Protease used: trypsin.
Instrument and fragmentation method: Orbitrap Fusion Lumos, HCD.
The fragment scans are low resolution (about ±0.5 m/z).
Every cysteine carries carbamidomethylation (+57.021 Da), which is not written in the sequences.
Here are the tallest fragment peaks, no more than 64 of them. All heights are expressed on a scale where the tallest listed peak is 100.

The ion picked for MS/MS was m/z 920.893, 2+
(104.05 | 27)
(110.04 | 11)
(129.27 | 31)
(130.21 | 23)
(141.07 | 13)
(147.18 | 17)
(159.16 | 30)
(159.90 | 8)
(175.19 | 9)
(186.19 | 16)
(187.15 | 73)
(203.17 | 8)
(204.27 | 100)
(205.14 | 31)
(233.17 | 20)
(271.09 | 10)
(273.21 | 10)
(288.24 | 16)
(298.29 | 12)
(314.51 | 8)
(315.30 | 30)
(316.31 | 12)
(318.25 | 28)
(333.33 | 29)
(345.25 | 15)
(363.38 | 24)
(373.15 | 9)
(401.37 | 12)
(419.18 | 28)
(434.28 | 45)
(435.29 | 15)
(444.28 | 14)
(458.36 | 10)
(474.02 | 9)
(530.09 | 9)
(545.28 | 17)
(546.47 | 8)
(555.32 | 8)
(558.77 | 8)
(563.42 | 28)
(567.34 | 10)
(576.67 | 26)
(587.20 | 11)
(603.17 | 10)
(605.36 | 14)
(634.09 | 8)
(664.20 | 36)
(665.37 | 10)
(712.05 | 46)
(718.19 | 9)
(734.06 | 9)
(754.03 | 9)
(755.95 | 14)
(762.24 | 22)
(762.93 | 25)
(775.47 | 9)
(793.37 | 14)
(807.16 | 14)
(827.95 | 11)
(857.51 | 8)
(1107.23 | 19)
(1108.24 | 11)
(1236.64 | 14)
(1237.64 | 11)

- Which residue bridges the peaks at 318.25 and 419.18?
  The match is threonine (T): gap 100.93, residue mass 101.05.

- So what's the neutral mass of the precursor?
  The neutral mass is 1839.771 Da, from (m/z − 1.00728) × 2.

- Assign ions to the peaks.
  y(1) at 147.18 | y(2) at 204.27 | y(3) at 333.33 | y(4) at 434.28 | y(5) at 563.42 | y(6) at 664.20 | y(7) at 793.37 | y(11) at 1236.64 | y(13)++ at 712.05 | y(15)++ at 827.95 | b(2) at 187.15 | b(3) at 318.25 | b(4) at 419.18 | b(6) at 605.36 | y(1)-H2O at 129.27 | y(2)-H2O at 186.19 | y(3)-H2O at 315.30 | y(7)-H2O at 775.47 | b(5)-H2O at 458.36 | b(6)-H2O at 587.20 | a(2) at 159.16 | y(5)-H2O or y(10)-H2O++ at 545.28 | imm(M) at 104.05 | y(4) isotope at 435.29 | y(6) isotope at 665.37 | y(11) isotope at 1237.64

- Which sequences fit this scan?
  1. GEMTGEEGEKETETEGK, probability 0.99

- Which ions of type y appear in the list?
  y1, y2, y3, y4, y5, y6, y7, y11, y13 and y15.

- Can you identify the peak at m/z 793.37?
  For m/z 793.37, the assignment is y(7): the last 7 residues (ETETEGK), charge 1+.

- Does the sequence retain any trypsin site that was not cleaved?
  After K10; 1 in total.

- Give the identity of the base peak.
  m/z 204.27: y(2), the last 2 residues (GK), charge 1+.